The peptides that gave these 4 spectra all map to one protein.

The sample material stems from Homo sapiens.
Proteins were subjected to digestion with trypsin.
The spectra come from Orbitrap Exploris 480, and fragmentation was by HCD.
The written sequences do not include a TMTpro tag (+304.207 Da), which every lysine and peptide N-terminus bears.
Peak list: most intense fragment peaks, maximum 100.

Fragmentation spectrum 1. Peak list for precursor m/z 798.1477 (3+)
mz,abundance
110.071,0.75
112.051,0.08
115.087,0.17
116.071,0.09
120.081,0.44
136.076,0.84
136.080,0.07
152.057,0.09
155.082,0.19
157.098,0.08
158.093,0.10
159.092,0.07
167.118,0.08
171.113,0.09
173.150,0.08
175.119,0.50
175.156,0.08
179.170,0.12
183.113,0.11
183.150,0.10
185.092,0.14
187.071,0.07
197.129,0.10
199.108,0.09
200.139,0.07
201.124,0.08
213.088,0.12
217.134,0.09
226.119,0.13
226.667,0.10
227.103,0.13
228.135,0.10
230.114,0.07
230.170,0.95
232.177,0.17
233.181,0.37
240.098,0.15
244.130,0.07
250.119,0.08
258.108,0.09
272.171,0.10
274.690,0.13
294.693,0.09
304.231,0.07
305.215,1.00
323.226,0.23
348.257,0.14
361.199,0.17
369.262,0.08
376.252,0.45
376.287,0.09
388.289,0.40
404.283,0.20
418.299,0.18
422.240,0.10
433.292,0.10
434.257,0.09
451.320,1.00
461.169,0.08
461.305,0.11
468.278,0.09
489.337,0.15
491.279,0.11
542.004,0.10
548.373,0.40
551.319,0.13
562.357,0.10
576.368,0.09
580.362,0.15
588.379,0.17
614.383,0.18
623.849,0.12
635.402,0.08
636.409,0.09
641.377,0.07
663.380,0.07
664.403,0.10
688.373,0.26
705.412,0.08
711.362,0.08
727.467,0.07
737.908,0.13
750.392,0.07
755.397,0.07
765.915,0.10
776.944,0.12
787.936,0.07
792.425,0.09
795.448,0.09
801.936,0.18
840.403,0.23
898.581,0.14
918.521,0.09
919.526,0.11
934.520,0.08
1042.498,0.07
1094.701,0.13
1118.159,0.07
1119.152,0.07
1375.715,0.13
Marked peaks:
y1 +K	451.320
y2 +Y	614.383
y3 +L	727.467
b1 +A	376.252
b2 +I	489.337
b3 +S	576.368
b4 +E	705.412
b6 +QT	934.520
b9^2+ +GKE	776.944
a1	348.257
a3	548.373
imm. Y	136.076
intact tag	305.215
First choice: AISEQTGKELLYK (99%)

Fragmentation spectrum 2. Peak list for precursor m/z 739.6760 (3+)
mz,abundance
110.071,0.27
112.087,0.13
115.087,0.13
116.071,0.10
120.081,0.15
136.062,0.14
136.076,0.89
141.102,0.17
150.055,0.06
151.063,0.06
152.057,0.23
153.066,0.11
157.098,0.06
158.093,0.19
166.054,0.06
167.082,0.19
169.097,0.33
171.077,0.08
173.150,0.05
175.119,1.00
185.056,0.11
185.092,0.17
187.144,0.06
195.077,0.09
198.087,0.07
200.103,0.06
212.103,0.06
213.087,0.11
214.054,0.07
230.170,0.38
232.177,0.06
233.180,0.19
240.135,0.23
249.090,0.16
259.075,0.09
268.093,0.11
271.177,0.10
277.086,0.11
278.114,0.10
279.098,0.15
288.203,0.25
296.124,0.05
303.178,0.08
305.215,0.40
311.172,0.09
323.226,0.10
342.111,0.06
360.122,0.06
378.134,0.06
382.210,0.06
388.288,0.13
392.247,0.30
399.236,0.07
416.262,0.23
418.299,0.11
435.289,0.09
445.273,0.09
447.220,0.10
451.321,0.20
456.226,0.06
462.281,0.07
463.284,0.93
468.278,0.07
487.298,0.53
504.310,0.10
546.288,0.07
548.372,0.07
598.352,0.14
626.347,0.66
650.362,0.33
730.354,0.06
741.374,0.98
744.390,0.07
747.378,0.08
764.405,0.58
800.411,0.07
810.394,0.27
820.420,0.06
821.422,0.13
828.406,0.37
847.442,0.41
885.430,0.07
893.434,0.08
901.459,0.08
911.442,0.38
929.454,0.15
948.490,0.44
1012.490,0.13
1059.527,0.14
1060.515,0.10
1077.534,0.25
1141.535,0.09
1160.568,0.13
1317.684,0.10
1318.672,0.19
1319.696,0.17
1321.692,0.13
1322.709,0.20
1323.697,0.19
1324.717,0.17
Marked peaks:
y1 +R	175.119
y2 +I	288.203
y3 +Q	416.262
y4 +A	487.298
y5 +Y	650.362
y6 +N	764.405
y7 +M(ox)	911.442
y7^2+	456.226
y8 +T	1012.490
y9 +E	1141.535
b1 +S	392.247
b2 +A	463.284
b3 +Y	626.347
b4 +D	741.374
b5 +S	828.406
b6 +T	929.454
y1-NH3	158.093
y2-NH3	271.177
y3-NH3	399.236
y6-NH3	747.378
y7-CH4SO	847.442
y8-CH4SO	948.490
y9-CH4SO	1077.534
b2-H2O	445.273
b5-H2O	810.394
a2	435.289
a3	598.352
a5	800.411
a6	901.459
int. AQ	200.103
int. TM(ox)	249.090
int. M(ox)E-H2O	259.075
int. M(ox)E	277.086
int. NY	278.114
int. YD	279.098
int. TM(ox)E-H2O	360.122
int. TM(ox)E	378.134
imm. R-NH3	112.087
imm. Y	136.076
intact tag	305.215
First choice: SAYDSTM(ox)ETM(ox)NYAQIR (99%)

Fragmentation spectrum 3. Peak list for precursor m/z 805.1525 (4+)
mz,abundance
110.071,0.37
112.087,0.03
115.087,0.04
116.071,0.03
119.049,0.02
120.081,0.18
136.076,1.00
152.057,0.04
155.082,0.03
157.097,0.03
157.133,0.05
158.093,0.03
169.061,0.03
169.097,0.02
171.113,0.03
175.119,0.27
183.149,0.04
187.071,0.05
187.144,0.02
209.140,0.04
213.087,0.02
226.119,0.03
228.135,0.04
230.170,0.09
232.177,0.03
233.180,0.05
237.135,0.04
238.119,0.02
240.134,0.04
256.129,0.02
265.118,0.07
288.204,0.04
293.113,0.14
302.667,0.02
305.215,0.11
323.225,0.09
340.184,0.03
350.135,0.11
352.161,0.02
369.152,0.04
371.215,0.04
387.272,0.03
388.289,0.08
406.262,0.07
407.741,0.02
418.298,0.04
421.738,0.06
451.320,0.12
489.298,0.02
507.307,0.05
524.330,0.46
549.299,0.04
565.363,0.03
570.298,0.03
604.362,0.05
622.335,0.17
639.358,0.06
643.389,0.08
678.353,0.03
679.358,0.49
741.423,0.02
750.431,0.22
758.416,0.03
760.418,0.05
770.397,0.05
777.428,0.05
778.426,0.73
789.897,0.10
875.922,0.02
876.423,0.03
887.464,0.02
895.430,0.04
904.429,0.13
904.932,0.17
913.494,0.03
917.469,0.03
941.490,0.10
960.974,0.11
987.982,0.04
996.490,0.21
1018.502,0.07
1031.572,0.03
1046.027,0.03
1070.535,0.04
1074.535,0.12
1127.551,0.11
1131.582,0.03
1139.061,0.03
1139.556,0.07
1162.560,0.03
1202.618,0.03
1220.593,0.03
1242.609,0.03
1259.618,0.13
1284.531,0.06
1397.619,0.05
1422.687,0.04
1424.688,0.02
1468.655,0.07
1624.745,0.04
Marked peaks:
y1 +R	175.119
y2 +L	288.204
y3 +V	387.272
y4 +H	524.330
y5 +D	639.358
y6 +M	770.397
y7 +F	917.469
y8 +T	1018.502
y10 +GS	1162.560
y11 +P	1259.618
y12 +Y	1422.687
y13^2+ +R	789.897
y15^2+ +GD	875.922
y16^2+ +G	904.429
y17^2+ +I	960.974
y18^2+ +A	996.490
y19^2+ +V	1046.027
y20^2+ +G	1074.535
y21^2+ +E	1139.061
y22^2+ +Y	1220.593
b1 +T	406.262
b2 +T	507.307
b3 +D	622.335
b4 +G	679.358
b5 +V	778.426
b6 +Y	941.490
b7 +E	1070.535
b8 +G	1127.551
y1-NH3	158.093
y16-H2O^2+	895.430
y18-NH3^2+	987.982
b2-H2O	489.298
b5-H2O	760.418
a5	750.431
a6	913.494
int. PG	155.082
int. GV	157.097
int. EG-H2O	169.061
int. VA	171.113
int. EG	187.071
int. HV-CO	209.140
int. GVA	228.135
int. HV	237.135
int. YE-CO	265.118
int. YE	293.113
int. YEG	350.135
int. DHV	352.161
imm. H	110.071
imm. R-NH3	112.087
imm. F	120.081
imm. Y	136.076
intact tag	305.215
y15^2+ isotope	876.423
y16^2+ isotope	904.932
y21^2+ isotope	1139.556
First choice: TTDGVYEGVAIGGDRYPGSTFMDHVLR (99%)

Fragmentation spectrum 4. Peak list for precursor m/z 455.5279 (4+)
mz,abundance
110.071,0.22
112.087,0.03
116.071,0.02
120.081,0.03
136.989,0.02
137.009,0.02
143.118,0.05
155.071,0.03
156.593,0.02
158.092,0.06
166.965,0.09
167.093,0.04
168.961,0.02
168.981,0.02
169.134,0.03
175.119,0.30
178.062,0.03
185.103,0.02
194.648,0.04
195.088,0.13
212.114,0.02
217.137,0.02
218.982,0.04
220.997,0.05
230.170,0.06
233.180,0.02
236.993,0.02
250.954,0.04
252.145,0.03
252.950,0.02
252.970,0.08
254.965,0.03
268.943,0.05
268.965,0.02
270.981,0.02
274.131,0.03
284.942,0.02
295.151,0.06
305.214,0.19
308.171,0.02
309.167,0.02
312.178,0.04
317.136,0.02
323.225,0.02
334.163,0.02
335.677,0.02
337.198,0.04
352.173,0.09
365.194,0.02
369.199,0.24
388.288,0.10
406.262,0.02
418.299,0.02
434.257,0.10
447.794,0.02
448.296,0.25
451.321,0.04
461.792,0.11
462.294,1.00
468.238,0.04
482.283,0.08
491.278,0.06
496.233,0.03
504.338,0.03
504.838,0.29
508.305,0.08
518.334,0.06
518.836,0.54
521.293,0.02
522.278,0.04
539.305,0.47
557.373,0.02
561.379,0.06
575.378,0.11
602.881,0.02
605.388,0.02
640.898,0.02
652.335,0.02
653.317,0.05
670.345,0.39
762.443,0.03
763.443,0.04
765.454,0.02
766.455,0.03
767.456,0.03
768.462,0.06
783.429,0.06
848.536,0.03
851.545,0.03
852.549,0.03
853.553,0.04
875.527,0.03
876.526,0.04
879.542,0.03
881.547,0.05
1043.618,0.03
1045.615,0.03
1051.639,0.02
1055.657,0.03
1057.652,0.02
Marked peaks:
y1 +R	175.119
y2 +H	312.178
y2^2+	156.593
y3 +G	369.199
y3^2+	185.103
y4 +I	482.283
y5 +G	539.305
y6 +M	670.345
y6^2+	335.677
y7 +I	783.429
b1 +E	434.257
b2 +G	491.278
b3^2+ +K	462.294
b4^2+ +L	518.836
b5^2+ +I	575.378
b6^2+ +M	640.898
y1-NH3	158.092
y2-NH3	295.151
y3-NH3	352.173
y5-NH3	522.278
y6-NH3	653.317
a1	406.262
int. GH-CO	167.093
int. GH	195.088
int. IGH	308.171
int. GIGH	365.194
imm. H	110.071
imm. R-NH3	112.087
intact tag	305.214
First choice: EGKLIMGIGHR (99%)

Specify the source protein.
ATP-citrate synthase (ACLY, P53396).

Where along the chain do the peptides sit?
AISEQTGKELLYK (5-17), SAYDSTMETMNYAQIR (577-592), TTDGVYEGVAIGGDRYPGSTFMDHVLR (677-703), EGKLIMGIGHR (966-976).

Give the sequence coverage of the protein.
Residue count: 67 covered of 1101 total (6%).